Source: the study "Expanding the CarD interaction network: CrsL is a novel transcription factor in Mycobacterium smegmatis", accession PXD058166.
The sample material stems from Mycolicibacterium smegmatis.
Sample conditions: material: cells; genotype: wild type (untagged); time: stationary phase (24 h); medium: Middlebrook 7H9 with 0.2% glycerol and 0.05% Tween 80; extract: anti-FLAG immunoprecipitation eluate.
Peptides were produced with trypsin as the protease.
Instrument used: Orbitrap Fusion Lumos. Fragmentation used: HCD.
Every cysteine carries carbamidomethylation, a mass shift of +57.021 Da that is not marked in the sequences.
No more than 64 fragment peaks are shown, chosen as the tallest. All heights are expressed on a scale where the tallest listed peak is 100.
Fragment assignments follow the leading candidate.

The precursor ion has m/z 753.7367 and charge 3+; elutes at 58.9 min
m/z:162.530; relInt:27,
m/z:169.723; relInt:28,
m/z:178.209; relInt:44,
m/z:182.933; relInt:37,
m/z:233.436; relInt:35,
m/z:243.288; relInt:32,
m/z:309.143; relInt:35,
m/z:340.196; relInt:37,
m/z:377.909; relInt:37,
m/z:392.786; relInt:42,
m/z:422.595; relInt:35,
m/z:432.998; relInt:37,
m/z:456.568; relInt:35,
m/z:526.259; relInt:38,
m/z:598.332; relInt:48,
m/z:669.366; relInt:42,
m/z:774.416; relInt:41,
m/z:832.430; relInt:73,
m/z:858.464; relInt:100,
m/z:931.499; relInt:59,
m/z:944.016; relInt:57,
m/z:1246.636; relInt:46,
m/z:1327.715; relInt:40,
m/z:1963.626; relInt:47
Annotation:
y6+ 598.332
y7+ 669.366
y8+ 832.430
y9+ 931.499
y12+ 1246.636
y17++ 858.464
y13-H2O+ 1327.715
b7-H2O+ 526.259
Candidate sequences:
  ASGGTGLGLSIVDSLVYAHGGTVK (probable, 90%)
Chemical formula: C99H163N27O33
Calculated mass: 2258.1907 Da
Error: -1.1 ppm
Share of listed intensity explained: 42%
Order not shown by the fragments: A1-L7, G8-V12, D13-L15, H19-K24